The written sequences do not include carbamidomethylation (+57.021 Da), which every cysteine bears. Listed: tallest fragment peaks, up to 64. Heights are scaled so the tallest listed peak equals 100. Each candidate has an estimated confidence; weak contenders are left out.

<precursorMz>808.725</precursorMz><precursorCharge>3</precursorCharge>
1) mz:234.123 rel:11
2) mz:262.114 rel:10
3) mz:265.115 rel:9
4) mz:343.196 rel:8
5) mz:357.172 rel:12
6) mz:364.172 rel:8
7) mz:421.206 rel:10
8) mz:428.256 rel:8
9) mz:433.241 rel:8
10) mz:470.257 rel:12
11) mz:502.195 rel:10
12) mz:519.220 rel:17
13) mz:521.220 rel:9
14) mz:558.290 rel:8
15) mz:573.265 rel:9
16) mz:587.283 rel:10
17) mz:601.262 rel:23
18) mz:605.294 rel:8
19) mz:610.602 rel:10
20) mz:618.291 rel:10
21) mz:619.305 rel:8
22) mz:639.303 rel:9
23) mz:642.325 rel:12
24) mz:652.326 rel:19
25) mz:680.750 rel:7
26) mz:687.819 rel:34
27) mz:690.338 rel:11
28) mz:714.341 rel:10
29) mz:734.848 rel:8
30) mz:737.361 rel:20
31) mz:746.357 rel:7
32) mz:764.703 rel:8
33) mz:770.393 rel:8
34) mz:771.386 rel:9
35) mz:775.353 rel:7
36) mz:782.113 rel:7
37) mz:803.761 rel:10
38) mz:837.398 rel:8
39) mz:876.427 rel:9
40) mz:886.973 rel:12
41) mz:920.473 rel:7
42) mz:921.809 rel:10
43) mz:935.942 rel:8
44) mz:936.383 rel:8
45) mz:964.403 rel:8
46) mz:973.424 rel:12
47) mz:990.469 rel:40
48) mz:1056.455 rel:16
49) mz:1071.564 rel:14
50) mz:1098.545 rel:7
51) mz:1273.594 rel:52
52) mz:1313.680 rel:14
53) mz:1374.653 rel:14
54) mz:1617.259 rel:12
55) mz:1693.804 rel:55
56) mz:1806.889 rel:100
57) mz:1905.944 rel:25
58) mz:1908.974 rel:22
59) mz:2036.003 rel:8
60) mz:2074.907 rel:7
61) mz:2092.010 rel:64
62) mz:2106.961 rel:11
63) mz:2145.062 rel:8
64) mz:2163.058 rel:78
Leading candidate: NFAGEVLGYVTPWNSHGYDVAK 99%
Modified residues: none
Molecular formula: C112H158N28O33
Intensity explained: 63%
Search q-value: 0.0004
Taxon: Mus musculus
Precursor neutral mass: 2423.153 Da
Matched peaks: 234.12 (a(2)); 262.11 (b(2)); 421.21 (internal GYVT); 502.20 (b(5)-NH3); 519.22 (b(5)); 601.26 (b(6)-NH3); 618.29 (b(6)); 652.33 (y(6)); 687.82 (y(12) 2+); 714.34 (b(7)-NH3); 737.36 (y(13) 2+); 770.39 (b(8)-H2O); 771.39 (y(7)-H2O); 876.43 (y(8)); 973.42 (y(9)-NH3); 990.47 (y(9)); 1273.59 (y(11)); 1374.65 (y(12)); 1693.80 (y(15)); 1806.89 (y(16)); 1905.94 (y(17)); 2092.01 (y(19)); 2145.06 (y(20)-H2O); 2163.06 (y(20))

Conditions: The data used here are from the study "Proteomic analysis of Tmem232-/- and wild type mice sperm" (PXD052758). The sample was prepared from Mus musculus. Sample conditions: material: sperm from caudal epididymis; time: 8 weeks old; multiplexed genotypes: Tmem232 knockout and wild type. The sample was digested using trypsin. Spectra from timsTOF Pro. Processing: isotope clusters collapsed and converted to charge 1; other peaks left as measured.